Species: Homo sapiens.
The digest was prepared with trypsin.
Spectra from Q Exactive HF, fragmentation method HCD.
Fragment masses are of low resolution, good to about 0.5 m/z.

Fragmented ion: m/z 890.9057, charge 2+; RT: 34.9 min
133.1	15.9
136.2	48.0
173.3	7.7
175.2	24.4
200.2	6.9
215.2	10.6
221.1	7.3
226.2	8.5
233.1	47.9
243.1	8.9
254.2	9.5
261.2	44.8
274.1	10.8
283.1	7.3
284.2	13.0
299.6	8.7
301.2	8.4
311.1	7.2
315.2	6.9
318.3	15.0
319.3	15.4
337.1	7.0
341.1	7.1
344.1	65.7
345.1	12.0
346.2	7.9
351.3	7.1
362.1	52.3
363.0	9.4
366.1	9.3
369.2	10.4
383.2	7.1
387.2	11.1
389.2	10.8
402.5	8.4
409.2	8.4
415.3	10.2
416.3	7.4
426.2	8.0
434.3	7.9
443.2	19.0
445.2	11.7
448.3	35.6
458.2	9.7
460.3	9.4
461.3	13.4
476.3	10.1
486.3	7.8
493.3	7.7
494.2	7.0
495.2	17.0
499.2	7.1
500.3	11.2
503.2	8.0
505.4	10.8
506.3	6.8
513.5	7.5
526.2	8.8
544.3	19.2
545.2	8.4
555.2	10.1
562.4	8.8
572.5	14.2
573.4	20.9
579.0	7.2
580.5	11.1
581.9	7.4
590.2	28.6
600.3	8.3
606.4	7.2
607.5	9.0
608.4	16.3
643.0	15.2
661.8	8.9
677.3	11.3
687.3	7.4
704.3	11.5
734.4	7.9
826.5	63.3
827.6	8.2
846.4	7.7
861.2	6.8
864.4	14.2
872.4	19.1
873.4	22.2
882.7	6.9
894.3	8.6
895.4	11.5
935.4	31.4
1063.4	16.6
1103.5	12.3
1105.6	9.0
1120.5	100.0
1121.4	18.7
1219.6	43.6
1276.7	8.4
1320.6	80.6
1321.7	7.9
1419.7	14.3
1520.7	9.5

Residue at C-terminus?
R = arginine.

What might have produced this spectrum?
1. PYTVTVGQAC(+57.02)NPSAC(+57.02)R, very high

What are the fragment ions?
| m/z | ion |
|---|---|
| 136.2 | immonium Y |
| 175.2 | y1 |
| 233.1 | a2 |
| 243.1 | b2-H2O |
| 261.2 | b2 |
| 344.1 | b3-H2O |
| 362.1 | b3 |
| 363.0 | b3 M+1 |
| 389.2 | y3-NH3 |
| 443.2 | b4-H2O |
| 461.3 | b4 |
| 476.3 | y4-NH3 |
| 493.3 | y4 |
| 544.3 | b5-H2O |
| 545.2 | b5-H2O M+1 |
| 562.4 | b5 |
| 590.2 | y5 |
| 687.3 | y6-NH3 |
| 704.3 | y6 |
| 864.4 | y7 |
| 935.4 | y8 |
| 1063.4 | y9 |
| 1103.5 | y10-NH3 |
| 1120.5 | y10 |
| 1121.4 | y10 M+1 |
| 1219.6 | y11 |
| 1320.6 | y12 |
| 1321.7 | y12 M+1 |
| 1419.7 | y13 |
| 1520.7 | y14 |